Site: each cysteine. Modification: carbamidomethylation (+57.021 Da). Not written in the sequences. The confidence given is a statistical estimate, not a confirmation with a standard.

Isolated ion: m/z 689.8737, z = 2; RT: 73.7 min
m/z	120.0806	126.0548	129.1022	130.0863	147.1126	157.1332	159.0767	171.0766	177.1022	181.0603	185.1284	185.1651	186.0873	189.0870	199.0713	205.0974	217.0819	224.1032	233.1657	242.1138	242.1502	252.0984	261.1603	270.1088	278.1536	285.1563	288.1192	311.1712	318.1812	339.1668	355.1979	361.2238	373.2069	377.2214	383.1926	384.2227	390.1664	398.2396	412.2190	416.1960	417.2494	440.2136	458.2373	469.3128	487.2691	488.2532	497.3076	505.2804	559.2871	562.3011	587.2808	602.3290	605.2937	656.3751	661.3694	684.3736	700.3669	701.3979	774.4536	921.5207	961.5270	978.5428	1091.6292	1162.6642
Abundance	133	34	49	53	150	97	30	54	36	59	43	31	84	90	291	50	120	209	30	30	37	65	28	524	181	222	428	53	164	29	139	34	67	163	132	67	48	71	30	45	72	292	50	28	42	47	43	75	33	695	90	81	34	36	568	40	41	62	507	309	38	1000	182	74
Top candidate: ESALGFLVGQVMK
Conf.: 0.99
Close rivals: n/a
Calculated monoisotopic mass: 1377.7326 Da | Precursor mass error: +0.2 ppm | Explained intensity: 85% | Bond coverage: 11 of 12 | Source protein: Aspartyl/glutamyl-tRNA(Asn/Gln) amidotransferase subunit B (gatB, A0A857DJY0) | Location: 450-462 | Measured neutral mass: 1377.733 Da | Residues the ladder does not order: E1-S2
Matched peaks: 147.1126 [y(1) +K], 278.1536 [y(2) +M], 377.2214 [y(3) +V], 505.2804 [y(4) +Q], 562.3011 [y(5) +G], 661.3694 [y(6) +V], 774.4536 [y(7) +L], 921.5207 [y(8) +F], 978.5428 [y(9) +G], 1091.6292 [y(10) +L], 1162.6642 [y(11) +A], 217.0819 [b(2) +ES], 288.1192 [b(3) +A], 605.2937 [b(6) +LGF], 129.1022 [y(1)-H2O], 130.0863 [y(1)-NH3], 487.2691 [y(4)-H2O], 488.2532 [y(4)-NH3], 199.0713 [b(2)-H2O], 270.1088 [b(3)-H2O], 383.1926 [b(4)-H2O], 440.2136 [b(5)-H2O], 587.2808 [b(6)-H2O], 700.3669 [b(7)-H2O], 189.0870 [a(2)], 157.1332 [internal-AL-CO], 159.0767 [internal-SA], 177.1022 [internal-GF-CO], 185.1284 [internal-AL], 186.0873 [internal-GQ], 205.0974 [internal-GF], 233.1657 [internal-FL-CO], 242.1502 [internal-ALG], 261.1603 [internal-FL], 285.1563 [internal-VGQ], 318.1812 [internal-LGF], 384.2227 [internal-VGQV], 398.2396 [internal-LVGQ], 416.1960 [internal-GQVM], 417.2494 [internal-GFLV], 120.0806 [imm(F)]

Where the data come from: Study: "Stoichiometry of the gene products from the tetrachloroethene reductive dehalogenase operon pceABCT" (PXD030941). The origin of the sample is Dehalobacter restrictus. Protease for the digest: trypsin. MS2 spectra: HCD, acquired on Orbitrap Exploris 480.